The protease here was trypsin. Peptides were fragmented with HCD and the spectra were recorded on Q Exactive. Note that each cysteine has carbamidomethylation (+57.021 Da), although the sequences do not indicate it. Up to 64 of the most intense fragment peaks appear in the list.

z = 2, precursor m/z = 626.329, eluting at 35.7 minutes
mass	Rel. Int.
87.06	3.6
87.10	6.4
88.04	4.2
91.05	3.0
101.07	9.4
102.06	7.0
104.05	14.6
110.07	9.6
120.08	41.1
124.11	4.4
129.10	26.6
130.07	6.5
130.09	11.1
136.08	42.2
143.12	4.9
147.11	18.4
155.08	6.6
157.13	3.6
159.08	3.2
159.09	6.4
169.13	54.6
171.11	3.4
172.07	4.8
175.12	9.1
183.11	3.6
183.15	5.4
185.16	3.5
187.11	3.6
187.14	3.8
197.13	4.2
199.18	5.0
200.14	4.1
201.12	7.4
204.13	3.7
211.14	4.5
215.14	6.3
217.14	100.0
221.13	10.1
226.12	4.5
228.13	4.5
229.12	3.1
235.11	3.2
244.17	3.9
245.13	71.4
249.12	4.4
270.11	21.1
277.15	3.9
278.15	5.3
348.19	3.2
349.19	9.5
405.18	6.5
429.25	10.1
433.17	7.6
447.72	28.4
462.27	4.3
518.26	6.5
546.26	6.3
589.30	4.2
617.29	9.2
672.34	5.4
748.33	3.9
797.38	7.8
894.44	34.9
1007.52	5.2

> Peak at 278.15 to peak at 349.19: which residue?
The gap comes to 71.04. The residue that fits is alanine (A), residue mass 71.04.

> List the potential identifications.
* IMLPGDYLAMK 99%

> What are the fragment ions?
ion	m/z
immonium D	88.04
immonium M	104.05
y(1)-H2O+	129.10
y(1)-NH3+	130.09
immonium Y	136.08
y(1)+	147.11
internal PG	155.08
internal LP-CO	183.15
internal LP	211.14
a(2)+	217.14
b(2)+	245.13
internal PGD	270.11
internal YL	277.15
y(2)+	278.15
internal YLA	348.19
y(3)+	349.19
internal PGDY	433.17
y(8)++	447.72
y(4)+	462.27
internal PGDYL	546.26
internal PGDYLA	617.29
y(7)+	797.38
y(8)+	894.44
y(9)+	1007.52

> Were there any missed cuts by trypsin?
Zero missed sites.

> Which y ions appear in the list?
y1, y2, y3, y4, y7, y8 and y9.

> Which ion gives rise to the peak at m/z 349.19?
The peak at m/z 349.19 belongs to y(3)+, i.e. the last 3 residues (AMK), charge 1+.

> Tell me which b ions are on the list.
b2.